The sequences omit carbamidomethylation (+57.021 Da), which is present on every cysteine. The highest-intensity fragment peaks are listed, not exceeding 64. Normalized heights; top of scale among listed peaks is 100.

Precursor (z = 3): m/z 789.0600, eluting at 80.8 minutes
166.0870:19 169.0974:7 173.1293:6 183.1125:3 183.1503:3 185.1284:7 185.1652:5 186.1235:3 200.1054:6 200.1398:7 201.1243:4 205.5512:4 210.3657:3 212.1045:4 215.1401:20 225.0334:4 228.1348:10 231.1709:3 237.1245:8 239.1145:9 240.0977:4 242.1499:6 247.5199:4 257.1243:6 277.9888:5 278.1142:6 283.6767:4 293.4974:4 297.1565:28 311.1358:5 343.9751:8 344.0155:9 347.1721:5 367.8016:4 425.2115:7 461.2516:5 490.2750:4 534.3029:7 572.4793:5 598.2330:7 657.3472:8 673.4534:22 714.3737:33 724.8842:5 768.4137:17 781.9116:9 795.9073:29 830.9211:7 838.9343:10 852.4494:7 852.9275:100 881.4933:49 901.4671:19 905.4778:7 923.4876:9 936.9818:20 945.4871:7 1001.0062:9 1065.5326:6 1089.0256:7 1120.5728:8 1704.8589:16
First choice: [+43.0058]-VNIYKNYYRYYGRQFAGF - possible
Labelled peaks: 166.09 -> y1 | 239.11 -> b2-H2O | 240.10 -> b2-NH3 | 257.12 -> b2

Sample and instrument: The analysed material came from Homo sapiens. The study measures proteins newly made in response to brain-derived neurotrophic factor by combining azidohomoalanine labelling and click-chemistry enrichment (BONCAT) with SILAC (BONLAC). These runs are HEK cell experiments, analysed as BONCAT-enriched and whole-lysate samples in forward and reverse (label swap) SILAC setups, each fractionated by HILIC. Experimental condition: material: cultured cells; fraction: HILIC fraction 11. Ion dissociation was performed by HCD.